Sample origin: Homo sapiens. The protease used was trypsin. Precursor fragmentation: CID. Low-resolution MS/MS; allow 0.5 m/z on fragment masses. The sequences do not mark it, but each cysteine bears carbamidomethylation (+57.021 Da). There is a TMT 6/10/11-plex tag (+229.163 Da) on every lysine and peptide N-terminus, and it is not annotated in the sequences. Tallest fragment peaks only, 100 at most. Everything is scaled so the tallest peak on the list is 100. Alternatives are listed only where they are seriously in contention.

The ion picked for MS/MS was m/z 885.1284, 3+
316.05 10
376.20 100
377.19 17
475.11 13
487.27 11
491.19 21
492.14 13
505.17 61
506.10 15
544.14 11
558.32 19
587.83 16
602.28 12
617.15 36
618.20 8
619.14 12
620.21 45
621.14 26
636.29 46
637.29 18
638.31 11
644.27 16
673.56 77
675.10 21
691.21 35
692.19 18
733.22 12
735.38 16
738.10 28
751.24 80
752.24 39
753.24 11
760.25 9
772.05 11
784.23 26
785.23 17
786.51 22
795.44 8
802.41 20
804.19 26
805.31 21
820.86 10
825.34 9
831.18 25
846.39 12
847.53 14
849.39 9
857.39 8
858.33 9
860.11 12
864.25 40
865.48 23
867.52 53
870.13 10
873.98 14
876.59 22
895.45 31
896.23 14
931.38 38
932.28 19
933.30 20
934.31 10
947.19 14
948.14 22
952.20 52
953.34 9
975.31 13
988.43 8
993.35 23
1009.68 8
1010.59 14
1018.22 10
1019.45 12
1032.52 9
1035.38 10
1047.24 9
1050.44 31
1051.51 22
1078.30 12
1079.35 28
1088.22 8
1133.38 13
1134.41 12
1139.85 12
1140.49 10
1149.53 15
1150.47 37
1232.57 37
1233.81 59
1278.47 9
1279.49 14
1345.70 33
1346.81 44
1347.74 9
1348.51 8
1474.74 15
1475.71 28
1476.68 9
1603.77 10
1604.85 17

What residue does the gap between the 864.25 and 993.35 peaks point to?
Gap: 129.10 | Match: glutamate (E) | Residue mass: 129.04

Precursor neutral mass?
2652.363 Da, where the mass equals 3 times (m/z − 1.00728).

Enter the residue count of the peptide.
The peptide is 19 residues long.

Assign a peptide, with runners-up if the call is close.
1) VINDLFSDVLEEGELDMEK - 0.99

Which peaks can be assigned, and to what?
376.20 y1
377.19 y1 13C
505.17 y2
506.10 y2 13C
617.15 b9++
636.29 y3
637.29 y3 13C
673.56 b10++
733.22 y4-H2O
751.24 y4
752.24 y4 13C
802.41 b12++
846.39 y5-H2O
864.25 y5
895.45 b14++
931.38 b6
932.28 b6 13C
952.20 b15++
993.35 y6
1009.68 b16++
1050.44 y7
1051.51 y7 13C
1232.57 b9
1345.70 b10
1474.74 b11
1603.77 b12

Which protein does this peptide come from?
Anillin (ANLN, Q9NQW6), residues 564 to 582.

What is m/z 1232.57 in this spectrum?
It is b9 at m/z 1232.57: the first 9 residues (VINDLFSDV), charge 1+.

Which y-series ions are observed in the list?
y1, y2, y3, y4, y5, y6 and y7.